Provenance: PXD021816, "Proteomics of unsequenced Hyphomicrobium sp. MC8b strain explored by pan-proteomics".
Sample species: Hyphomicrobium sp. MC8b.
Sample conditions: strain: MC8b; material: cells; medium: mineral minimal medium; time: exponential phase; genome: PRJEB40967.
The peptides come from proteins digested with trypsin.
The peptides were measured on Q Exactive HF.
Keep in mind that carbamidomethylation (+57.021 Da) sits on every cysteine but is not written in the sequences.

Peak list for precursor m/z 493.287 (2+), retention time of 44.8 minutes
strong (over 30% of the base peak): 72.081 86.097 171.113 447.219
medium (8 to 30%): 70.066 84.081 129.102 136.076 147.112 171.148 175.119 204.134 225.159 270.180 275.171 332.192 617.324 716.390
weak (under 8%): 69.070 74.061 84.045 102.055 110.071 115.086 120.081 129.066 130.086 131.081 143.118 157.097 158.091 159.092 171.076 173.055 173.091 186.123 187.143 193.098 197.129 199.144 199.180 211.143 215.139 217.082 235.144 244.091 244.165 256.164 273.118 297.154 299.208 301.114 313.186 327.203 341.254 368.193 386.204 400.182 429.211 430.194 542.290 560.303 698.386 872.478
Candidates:
  IGVVGLN[+0.9840]GAGK	near certain
PTMs: deamidation on N7
Chemical formula: C43H76N12O14
Calculated monoisotopic mass: 984.5604 Da
Intensity explained: 79%
Bonds covered: 10 of 10
Protein match: Energy-dependent translational throttle protein EttA (ettA, N0B6I2)
Position in protein: 37-47
Assignments: {"imm. V": 72.081, "imm. K-NH3": 84.081, "imm. L/I": 86.097, "internal-GA": 129.066, "y1-H2O": 129.102, "y1-NH3": 130.086, "a2": 143.118, "y1": 147.112, "internal-GV": 157.097, "b2": 171.113, "internal-VV-CO": 171.148, "internal-N[+0.9840]G": 173.055, "y2-H2O": 186.123, "internal-VV": 199.144, "y2": 204.134, "internal-N[+0.9840]GA": 244.091, "internal-GVV": 256.164, "b3": 270.180, "y3": 275.171, "internal-N[+0.9840]GAG": 301.114, "internal-GVVG": 313.186, "y4": 332.192, "y5-NH3": 430.194, "y5": 447.219, "y6": 560.303, "y7": 617.324, "y8": 716.390, "y10": 872.478}